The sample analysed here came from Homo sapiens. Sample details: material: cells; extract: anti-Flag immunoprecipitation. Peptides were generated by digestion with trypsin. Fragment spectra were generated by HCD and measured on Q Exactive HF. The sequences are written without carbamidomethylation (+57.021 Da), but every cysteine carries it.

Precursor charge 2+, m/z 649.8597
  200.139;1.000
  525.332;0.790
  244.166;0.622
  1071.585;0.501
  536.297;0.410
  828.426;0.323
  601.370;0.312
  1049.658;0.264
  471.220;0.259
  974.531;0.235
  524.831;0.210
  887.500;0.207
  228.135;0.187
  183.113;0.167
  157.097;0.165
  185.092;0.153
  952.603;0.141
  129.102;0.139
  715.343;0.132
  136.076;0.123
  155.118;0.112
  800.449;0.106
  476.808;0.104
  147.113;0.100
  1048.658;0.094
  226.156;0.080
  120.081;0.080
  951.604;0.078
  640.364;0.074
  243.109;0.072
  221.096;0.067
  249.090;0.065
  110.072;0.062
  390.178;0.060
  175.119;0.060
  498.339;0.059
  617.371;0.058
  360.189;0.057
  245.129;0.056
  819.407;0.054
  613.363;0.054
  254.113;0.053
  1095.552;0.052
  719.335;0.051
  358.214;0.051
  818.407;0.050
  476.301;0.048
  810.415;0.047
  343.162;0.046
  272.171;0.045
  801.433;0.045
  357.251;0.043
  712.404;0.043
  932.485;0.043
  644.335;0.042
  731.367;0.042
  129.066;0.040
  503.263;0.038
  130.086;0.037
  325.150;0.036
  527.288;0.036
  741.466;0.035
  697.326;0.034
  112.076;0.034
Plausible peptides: {"NLPSSAQPFIPK": "very strong"}
Elemental formula: C60H95N15O17; Protein match: Regulation of nuclear pre-mRNA domain-containing protein 2 (RPRD2, Q5VT52); Location: 577-588; Measured neutral mass: 1297.705 Da; Order not shown by the fragments: N1-L2, S5-Q7, P8-F9
Peaks accounted for:
200.139: a2+
244.166: y2+
1071.585: y10+
536.297: y10++
601.370: y5+
471.220: int(PSSAQ)
974.531: y9+
887.500: y8+
228.135: b2+
157.097: int(PS-CO)
185.092: int(PS)
129.102: y1-H2O+
147.113: y1+
226.156: y2-H2O+
120.081: immonium F
245.129: int(PF)
358.214: int(PFI)
343.162: int(PSSA)
357.251: y3+
712.404: y6-NH3+
130.086: y1-NH3+
527.288: y10-H2O++